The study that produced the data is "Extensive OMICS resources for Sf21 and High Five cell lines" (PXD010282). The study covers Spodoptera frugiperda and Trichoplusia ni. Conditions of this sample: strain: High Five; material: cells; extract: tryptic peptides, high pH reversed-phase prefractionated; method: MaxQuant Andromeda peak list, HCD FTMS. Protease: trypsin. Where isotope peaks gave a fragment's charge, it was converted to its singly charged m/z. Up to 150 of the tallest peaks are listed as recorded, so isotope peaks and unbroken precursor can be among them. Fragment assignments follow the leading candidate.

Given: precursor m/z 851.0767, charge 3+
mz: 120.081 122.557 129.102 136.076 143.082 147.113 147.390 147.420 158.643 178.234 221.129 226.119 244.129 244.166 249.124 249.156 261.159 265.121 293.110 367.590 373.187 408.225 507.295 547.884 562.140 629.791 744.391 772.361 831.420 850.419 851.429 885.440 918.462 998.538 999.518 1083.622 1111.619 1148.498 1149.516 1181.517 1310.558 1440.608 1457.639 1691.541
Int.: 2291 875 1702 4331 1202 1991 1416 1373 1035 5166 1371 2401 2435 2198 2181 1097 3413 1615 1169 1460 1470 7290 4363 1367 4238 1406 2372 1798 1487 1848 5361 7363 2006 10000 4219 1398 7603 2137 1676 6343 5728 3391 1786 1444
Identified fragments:
147.11 → y1 +K
244.17 → y2 +P
744.39 → y7
831.42 → y8 +S
918.46 → y9 +S
1148.50 → y11 +DD
1440.61 → y13 +YE
373.19 → b3 +TDR
772.36 → b7
885.44 → b8 +L
998.54 → b9 +L
1111.62 → b10 +I
129.10 → y1-H2O
1083.62 → a10
136.08 → Imm-Y
Peptide call: TDRNVEGLLIYEDDSSGLNDTPK (almost certain)
Modifications: none
Monoisotopic mass: 2550.2086 Da
Error: -0.1 ppm
Share of listed intensity explained: 40%
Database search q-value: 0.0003
Species: Trichoplusia ni